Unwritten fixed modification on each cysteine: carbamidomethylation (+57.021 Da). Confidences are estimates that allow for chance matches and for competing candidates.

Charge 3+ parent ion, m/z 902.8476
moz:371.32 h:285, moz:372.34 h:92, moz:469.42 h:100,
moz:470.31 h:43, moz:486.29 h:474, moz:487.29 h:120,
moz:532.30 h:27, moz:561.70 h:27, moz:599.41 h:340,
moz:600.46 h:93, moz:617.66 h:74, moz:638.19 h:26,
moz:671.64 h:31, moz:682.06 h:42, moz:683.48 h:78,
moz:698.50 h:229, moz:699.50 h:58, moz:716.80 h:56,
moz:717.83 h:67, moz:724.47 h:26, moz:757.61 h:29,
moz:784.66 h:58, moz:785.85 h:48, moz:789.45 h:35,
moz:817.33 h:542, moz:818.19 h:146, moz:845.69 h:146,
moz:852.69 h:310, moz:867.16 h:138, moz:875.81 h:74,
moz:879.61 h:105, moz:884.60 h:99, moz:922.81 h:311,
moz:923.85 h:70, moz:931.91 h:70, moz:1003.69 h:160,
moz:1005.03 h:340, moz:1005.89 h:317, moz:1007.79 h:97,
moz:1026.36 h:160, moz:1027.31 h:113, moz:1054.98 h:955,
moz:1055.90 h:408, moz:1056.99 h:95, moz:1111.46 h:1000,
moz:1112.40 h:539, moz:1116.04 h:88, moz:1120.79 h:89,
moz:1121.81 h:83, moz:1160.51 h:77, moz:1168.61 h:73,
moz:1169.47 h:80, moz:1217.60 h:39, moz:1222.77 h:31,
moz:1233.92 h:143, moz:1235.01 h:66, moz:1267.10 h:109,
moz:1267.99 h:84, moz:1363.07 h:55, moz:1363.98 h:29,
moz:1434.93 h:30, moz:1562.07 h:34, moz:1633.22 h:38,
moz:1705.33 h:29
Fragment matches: 1111.46: b22²⁺; 1054.98: b21²⁺; 817.33: b16²⁺; 486.29: y4; 599.41: y5; 1005.03: b20²⁺; 922.81: b19-H2O²⁺; 852.69: b17²⁺; 371.32: y3; 698.50: y6; 1003.69: y9; 845.69: y7; 1233.92: b12; 487.29: y4 M+1; 1267.10: b25²⁺; 469.42: b4; 884.60: y8-H2O; 1007.79: b10; 600.46: y5 M+1; 372.34: y3 M+1; 1120.79: b11; 617.66: b12²⁺; 1168.61: b23²⁺; 931.91: b19²⁺; 1235.01: b12 M+1; 699.50: y6 M+1; 682.06: b13²⁺; 1562.07: b15; 724.47: b7
Interpretation: (carb)-GVLRPGTALVLLEAQAATGFVIDPVR
Confidence in the match: likely, 75%
Measured neutral mass: 2705.521 Da

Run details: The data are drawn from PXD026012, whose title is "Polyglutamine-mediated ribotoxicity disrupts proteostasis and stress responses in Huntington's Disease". Species listed for the study: Homo sapiens and Mus musculus. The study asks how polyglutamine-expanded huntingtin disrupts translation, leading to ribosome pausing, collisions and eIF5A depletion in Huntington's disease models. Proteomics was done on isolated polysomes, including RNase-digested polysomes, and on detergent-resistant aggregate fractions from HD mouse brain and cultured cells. Sample details: method: CID, ion trap MS/MS peak list (MaxQuant). Digestion enzyme: trypsin. Fragment m/z values are accurate only to about 0.5.